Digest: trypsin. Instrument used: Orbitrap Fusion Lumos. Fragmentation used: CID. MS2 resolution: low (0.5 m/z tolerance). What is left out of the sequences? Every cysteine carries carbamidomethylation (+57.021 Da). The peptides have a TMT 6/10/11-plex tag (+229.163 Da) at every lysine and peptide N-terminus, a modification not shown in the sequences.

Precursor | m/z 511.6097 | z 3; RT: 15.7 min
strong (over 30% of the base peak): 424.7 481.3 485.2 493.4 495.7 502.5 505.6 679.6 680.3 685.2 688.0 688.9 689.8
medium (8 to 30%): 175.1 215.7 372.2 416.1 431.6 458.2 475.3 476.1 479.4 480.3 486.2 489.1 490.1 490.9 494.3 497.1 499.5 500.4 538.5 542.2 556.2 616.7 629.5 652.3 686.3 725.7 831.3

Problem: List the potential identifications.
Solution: AAIAECEEVRR, probability 0.99

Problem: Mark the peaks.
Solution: 424.7 (y6²⁺), 685.2 (b5), 505.6 (parent-H2O³⁺), 679.6 (b10²⁺), 485.2 (b3), 556.2 (b4), 215.7 (y3²⁺), 175.1 (y1), 489.1 (y7²⁺), 686.3 (b5 isotope), 542.2 (y4-NH3), 486.2 (b3 isotope), 831.3 (y6-NH3), 616.7 (y10²⁺), 372.2 (b2)

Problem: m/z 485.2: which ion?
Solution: Peak at m/z 485.2, assigned b3: the first 3 residues (AAI), charge 1+.